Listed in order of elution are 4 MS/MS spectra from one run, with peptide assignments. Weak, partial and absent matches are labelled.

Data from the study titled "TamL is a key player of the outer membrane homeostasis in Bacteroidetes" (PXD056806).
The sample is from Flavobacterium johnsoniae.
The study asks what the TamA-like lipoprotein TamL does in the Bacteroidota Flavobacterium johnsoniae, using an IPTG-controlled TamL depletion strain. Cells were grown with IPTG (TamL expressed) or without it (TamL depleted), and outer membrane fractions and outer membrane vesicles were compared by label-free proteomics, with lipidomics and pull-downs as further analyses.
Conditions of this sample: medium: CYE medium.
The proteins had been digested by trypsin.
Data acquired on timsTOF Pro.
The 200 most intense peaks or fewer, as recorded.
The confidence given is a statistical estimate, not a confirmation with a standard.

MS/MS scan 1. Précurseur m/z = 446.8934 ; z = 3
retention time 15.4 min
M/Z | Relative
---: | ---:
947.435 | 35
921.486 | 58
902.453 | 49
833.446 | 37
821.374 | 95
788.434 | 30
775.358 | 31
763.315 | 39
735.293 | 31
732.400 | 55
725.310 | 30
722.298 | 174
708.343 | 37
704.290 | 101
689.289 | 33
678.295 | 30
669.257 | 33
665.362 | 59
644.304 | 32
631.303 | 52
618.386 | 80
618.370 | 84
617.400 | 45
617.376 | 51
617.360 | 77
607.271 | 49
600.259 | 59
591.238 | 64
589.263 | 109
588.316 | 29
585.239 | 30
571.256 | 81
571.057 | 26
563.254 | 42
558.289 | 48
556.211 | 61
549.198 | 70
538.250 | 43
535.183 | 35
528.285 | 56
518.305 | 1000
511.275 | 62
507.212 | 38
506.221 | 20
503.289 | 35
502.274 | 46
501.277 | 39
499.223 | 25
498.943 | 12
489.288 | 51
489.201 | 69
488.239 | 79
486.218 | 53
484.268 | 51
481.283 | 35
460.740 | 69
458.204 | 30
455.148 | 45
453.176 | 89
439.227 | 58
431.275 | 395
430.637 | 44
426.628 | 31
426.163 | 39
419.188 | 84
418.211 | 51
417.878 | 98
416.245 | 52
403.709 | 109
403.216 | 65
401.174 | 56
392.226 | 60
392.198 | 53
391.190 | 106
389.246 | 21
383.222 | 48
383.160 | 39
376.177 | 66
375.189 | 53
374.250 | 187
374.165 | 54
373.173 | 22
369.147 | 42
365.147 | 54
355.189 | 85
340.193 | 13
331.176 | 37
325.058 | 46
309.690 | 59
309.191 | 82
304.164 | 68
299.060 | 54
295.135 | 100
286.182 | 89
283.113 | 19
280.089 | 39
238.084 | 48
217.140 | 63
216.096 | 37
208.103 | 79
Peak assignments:
y3 +AKR	374.250
y4 +G	431.275
y5 +S	518.305
y6 +V	617.376
y6^2+	309.191
y7 +D	732.400
y8 +T	833.446
y9^2+ +S	460.740
y10^2+ +T	511.275
b4	419.188
b5 +S	506.221
b6 +T	607.271
b7 +D	722.298
b8 +V	821.374
y2-17	286.182
y5-17	501.277
y9-18	902.453
b4-18	401.174
b6-18	589.263
b7-18	704.290
internal SGA	216.096
internal T(-18.01)TST	373.173
y6^2+ isotope	309.690
Candidate: SFT(-18.01)TSTDVSGAKR [uncertain, 45%]; S(-18.01)FTTSTDVSGAKR [outside chance, 30%]; SFTT(-18.01)STDVSGAKR [outside chance, 10%]
Too few site-determining ions to place the modification firmly.
Species: Flavobacterium johnsoniae
Observed mass: 1337.658 Da

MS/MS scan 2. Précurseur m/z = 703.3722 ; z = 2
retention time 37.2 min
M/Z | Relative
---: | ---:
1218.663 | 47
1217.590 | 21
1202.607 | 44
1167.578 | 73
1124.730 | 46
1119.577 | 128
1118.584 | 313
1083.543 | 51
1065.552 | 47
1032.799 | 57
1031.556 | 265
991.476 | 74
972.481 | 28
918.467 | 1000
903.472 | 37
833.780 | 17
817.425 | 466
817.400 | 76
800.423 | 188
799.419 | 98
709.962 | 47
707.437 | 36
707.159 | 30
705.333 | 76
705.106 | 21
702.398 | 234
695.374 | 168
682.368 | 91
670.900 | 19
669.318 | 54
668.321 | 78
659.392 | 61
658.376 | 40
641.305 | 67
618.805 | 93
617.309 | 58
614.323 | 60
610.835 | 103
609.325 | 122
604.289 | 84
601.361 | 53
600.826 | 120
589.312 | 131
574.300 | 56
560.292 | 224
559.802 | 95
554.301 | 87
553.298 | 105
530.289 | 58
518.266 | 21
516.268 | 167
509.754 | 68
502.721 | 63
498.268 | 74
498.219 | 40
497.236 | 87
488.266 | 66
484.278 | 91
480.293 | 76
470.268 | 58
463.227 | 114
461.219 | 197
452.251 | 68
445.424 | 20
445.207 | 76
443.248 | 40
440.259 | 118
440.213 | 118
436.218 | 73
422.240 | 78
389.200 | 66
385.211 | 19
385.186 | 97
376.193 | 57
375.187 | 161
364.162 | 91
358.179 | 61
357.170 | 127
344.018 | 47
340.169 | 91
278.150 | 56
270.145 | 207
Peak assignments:
y3 +C(+57.02)GK	364.162
y4 +P	461.219
y8	918.467
y9 +I	1031.556
y10 +S	1118.584
y10^2+	559.802
y11^2+ +V	609.325
b4	375.187
b5 +I	488.266
b6 +T	589.312
b8 +DI	817.425
b11 +KPC(+57.02)	1202.607
y11-17^2+	600.826
b3-18	270.145
b4-18	357.170
b5-18	470.268
b8-18	799.419
internal ITDI	443.248
b4 isotope	376.193
Candidate: STVSITDIKPC(+57.02)GK [secure, 99%]
Elemental formula: C59H104N16O21S
Calculated monoisotopic mass: 1404.7283 Da
Precursor mass error: +1.1 ppm
Matched intensity: 44%
Species: Flavobacterium johnsoniae
Observed mass: 1404.730 Da
Order taken from the database: S1-T2, D7-I8, G12-K13

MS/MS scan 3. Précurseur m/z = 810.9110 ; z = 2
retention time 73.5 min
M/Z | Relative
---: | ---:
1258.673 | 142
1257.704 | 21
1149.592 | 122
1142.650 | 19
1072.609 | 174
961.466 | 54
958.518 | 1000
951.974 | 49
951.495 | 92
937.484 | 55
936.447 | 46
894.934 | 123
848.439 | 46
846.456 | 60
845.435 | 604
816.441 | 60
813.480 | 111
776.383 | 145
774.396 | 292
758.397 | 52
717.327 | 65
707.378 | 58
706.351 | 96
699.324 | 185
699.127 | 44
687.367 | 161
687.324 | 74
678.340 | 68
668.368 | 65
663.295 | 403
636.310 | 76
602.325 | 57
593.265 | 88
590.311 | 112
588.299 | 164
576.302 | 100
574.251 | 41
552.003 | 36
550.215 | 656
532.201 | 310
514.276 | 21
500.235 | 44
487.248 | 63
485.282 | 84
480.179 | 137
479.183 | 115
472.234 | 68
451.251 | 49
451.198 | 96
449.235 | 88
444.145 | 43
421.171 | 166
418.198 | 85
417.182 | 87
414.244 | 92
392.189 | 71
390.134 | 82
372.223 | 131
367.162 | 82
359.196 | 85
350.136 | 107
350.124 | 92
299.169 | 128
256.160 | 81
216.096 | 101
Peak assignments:
y4	372.223
y5 +D	487.248
y6 +T	588.299
y7 +V	687.367
y8 +S	774.396
y9 +A	845.435
y10 +L	958.518
y12 +AI	1142.650
b4	479.183
b5 +A	550.215
b6 +I	663.295
b7 +L	776.383
b5-18	532.201
internal YDA	350.136
Candidate: AEYDAILASVTDAT(-18.01)AK [favoured, 80%]
Observed mass: 1619.807 Da

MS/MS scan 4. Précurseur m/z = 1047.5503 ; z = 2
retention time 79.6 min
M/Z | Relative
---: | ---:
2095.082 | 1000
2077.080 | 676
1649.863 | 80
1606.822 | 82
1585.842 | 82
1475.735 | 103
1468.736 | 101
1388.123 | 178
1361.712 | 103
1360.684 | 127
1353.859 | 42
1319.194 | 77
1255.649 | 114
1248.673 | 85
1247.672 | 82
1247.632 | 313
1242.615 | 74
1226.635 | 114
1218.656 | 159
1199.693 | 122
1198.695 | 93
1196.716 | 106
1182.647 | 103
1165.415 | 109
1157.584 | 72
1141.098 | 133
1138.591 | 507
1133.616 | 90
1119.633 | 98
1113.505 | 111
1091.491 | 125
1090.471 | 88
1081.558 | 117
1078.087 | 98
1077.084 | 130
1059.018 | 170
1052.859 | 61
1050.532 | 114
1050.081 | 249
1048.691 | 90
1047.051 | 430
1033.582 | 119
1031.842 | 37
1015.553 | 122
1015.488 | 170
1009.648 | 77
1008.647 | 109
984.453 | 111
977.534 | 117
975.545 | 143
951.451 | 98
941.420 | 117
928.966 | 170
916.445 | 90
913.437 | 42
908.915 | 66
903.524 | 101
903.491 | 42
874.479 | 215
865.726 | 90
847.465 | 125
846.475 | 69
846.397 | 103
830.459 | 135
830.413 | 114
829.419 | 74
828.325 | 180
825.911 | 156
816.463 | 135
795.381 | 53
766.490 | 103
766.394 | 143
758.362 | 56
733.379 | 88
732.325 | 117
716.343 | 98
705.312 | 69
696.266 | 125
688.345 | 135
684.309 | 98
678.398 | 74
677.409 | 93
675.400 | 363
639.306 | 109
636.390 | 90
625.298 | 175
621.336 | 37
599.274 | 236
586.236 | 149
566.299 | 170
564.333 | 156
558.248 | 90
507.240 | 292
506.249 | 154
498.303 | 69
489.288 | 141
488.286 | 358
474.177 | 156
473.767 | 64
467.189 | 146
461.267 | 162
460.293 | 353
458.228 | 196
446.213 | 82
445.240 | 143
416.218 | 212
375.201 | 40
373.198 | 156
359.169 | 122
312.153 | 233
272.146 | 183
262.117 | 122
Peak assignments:
y5	461.267
y7 +LT	675.400
y9 +EV	903.524
y11 +TQ(+0.98)	1133.616
y13 +ID	1361.712
y14 +N	1475.735
y15 +M	1606.822
b3 +IFN	375.201
b4 +L	488.286
b6 +MN	733.379
y15-17^2+	795.381
b6-17	716.343
b7-17	829.419
a4	460.293
b4 isotope	489.288
Candidate: IFNLMNIDTQ(+0.98)EVLTAAATK [outside chance, 35%]; IFNLMNIDTQEVLTAAATK with an M+1 precursor [outside chance, 25%]
A deamidated peptide is hard to tell from a heavier isotope of the unmodified one.
Observed mass: 2093.086 Da